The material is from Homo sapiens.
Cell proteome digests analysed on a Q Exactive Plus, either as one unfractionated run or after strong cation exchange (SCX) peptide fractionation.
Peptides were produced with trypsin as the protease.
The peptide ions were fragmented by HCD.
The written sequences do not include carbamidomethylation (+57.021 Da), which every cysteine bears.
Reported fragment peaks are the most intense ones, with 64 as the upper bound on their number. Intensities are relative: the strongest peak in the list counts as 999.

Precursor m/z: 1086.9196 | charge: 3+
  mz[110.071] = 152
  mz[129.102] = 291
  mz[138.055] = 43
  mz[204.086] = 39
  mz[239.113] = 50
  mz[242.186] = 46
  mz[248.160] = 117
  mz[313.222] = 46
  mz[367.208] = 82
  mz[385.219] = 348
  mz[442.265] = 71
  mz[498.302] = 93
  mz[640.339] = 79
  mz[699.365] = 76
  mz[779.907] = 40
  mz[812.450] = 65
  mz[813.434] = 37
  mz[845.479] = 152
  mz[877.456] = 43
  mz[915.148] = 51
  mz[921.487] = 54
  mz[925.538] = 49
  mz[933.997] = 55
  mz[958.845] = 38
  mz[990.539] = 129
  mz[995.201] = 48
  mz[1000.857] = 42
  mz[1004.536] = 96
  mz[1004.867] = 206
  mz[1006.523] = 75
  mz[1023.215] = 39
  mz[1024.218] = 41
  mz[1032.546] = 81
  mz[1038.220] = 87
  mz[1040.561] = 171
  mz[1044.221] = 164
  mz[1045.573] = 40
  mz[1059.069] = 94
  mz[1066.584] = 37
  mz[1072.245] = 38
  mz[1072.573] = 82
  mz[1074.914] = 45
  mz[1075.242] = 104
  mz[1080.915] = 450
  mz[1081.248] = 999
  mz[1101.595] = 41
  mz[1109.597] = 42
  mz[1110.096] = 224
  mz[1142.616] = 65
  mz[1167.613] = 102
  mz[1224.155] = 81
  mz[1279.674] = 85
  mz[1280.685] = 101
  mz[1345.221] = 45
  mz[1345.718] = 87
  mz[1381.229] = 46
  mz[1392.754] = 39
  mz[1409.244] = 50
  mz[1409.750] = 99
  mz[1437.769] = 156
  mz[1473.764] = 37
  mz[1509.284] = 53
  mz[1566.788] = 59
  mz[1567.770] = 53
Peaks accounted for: y_2 at 248.16; y_3 at 385.22; y_4 at 498.30; y_10 at 1142.62; y_11 at 1279.67; y_11++ at 640.34; y_12 at 1392.75; y_18++ at 1066.58; y_19++ at 1110.10; y_20++ at 1167.61; y_21++ at 1224.16; y_22++ at 1280.69; y_23++ at 1345.22; y_24++ at 1409.24; y_25++ at 1473.76; y_26++ at 1509.28; y_26+++ at 1006.52; y_27+++ at 1044.22; b_2 at 242.19; b_3 at 313.22; b_4 at 442.27; b_6 at 699.37; b_7 at 812.45; b_8 at 925.54; b_9 at 1040.56; b_14++ at 813.43; b_15++ at 877.46; b_16++ at 934.00; b_17++ at 990.54; b_18++ at 1059.07; b_19++ at 1109.60; b_24++ at 1381.23; b_25++ at 1437.77; y_1-H2O at 129.10; y_3-H2O at 367.21; parent-H2O+++ at 1080.92; parent-NH3+++ at 1081.25; internal HT at 239.11; imm. H at 110.07; y_23++ M+1 at 1345.72; y_24++ M+1 at 1409.75
What it could be:
- KLAEQELLDSNERVQLLHTQNTSLIHTK: 99%
Formula: C140H236N42O47
Bond coverage: 19 of 27
Protein: Myosin-3 (MYH3, P11055)
Protein positions: 1701-1728
Protein's organism: Homo sapiens